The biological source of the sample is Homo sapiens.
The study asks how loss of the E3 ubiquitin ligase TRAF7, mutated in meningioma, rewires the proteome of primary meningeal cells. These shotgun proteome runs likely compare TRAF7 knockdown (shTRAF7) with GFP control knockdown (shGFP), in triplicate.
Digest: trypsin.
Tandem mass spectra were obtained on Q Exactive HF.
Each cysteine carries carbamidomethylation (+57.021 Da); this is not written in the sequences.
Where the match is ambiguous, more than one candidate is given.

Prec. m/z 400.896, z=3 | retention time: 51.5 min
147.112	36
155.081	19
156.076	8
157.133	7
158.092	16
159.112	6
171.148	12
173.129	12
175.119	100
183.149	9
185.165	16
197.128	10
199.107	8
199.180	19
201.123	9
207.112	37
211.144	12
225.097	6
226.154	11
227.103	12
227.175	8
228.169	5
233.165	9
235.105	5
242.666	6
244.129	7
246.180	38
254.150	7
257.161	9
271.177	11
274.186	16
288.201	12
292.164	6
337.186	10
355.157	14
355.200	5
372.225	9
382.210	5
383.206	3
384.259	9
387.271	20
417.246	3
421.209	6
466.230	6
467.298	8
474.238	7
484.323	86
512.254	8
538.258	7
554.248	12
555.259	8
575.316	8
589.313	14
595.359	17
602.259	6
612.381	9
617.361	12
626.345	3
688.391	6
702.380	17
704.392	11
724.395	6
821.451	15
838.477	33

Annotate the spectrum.
175.119 y1 | 274.186 y2 | 387.271 y3 | 484.323 y4 | 242.666 y4^2 | 612.381 y5 | 838.477 y7 | 235.105 b2 | 158.092 y1-17 | 257.161 y2-17 | 467.298 y4-17 | 595.359 y5-17 | 724.395 y6-17 | 821.451 y7-17 | 207.112 a2 | 183.149 internal-PL-28 | 199.107 internal-PE-28 | 211.144 internal-PL | 226.154 internal-KP | 227.103 internal-PE | 292.164 internal-YK | 355.157 internal-PEQ

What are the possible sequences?
1) AYKPEQPLVR - 0.99

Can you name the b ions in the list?
b2.

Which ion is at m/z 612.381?
The signal at m/z 612.381 corresponds to y5, namely the last 5 residues (QPLVR), charge 1+.